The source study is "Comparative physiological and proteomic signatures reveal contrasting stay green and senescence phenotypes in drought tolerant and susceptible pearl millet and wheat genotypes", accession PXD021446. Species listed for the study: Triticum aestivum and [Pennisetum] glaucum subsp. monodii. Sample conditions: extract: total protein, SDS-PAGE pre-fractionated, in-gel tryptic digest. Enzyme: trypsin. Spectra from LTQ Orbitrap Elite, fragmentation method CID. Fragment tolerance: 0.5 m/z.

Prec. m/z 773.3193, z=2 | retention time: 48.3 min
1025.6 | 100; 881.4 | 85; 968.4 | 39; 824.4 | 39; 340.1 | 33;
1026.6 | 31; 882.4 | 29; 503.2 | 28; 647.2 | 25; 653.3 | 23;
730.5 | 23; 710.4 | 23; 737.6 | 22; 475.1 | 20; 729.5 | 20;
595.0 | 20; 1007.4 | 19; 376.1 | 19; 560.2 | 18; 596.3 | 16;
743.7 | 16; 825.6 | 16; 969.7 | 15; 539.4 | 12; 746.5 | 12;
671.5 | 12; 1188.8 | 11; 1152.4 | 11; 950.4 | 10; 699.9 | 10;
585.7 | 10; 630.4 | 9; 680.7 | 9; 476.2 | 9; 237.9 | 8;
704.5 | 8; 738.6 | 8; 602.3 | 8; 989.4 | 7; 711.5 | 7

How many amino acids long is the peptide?
Number of residues: 19.

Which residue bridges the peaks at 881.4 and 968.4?
Gap 87.0: serine (S), residue mass 87.0.

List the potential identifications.
EGGGGYGSGGGGGGYGGSR
Certainty: 99%

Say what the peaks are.
1025.6 y13
881.4 y11
968.4 y12
824.4 y10
340.1 b5-H2O
1026.6 y13 iso1
882.4 y11 iso1
503.2 b6-H2O
647.2 b8-H2O
653.3 y7
710.4 y8
595.0 y14++
1007.4 b14
376.1 y4
560.2 b7-H2O
596.3 y6
825.6 y10 iso1
539.4 y5
671.5 y17-H2O++
1152.4 b15-H2O
950.4 b13
699.9 y18-H2O++
680.7 y17++
989.4 b14-H2O
711.5 y8 iso1

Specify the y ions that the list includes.
y4, y5, y6, y7, y8, y10, y11, y12, y13, y14 and y17.

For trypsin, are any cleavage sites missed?
Missed cleavages: none.